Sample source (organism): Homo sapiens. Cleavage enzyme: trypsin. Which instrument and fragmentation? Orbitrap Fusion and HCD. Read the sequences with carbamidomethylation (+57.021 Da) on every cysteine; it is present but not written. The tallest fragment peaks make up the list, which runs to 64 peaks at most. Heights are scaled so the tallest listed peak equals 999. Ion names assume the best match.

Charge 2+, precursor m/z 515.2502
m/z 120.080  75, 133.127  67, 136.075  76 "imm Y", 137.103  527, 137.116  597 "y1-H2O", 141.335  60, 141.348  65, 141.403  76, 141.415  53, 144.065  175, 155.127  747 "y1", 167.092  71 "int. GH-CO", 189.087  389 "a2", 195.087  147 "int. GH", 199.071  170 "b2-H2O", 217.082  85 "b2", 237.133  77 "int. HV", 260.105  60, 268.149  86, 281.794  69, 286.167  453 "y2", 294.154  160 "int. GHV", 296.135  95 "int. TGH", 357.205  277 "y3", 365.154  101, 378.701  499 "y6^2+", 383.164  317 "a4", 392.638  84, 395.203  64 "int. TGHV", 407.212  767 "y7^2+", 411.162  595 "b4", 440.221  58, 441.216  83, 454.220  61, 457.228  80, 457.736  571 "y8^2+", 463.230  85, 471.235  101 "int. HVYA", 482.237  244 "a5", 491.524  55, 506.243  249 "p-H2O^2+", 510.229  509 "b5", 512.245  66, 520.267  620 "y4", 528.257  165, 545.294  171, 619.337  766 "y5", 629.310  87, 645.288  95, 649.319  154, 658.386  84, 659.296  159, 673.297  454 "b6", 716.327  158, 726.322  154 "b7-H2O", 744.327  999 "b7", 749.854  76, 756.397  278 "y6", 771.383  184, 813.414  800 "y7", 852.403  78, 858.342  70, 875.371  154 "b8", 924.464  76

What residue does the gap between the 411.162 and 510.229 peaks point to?
Between the peaks lies a gap of 99.067, matching valine (V), for which the residue mass is 99.068.

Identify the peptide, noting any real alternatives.
DTGHVYAMK[Label:13C(6)15N(2)]
Match confidence: 99%
Could also be: none found

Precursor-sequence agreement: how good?
m/z (calc) = 515.2493; error = +1.7 ppm.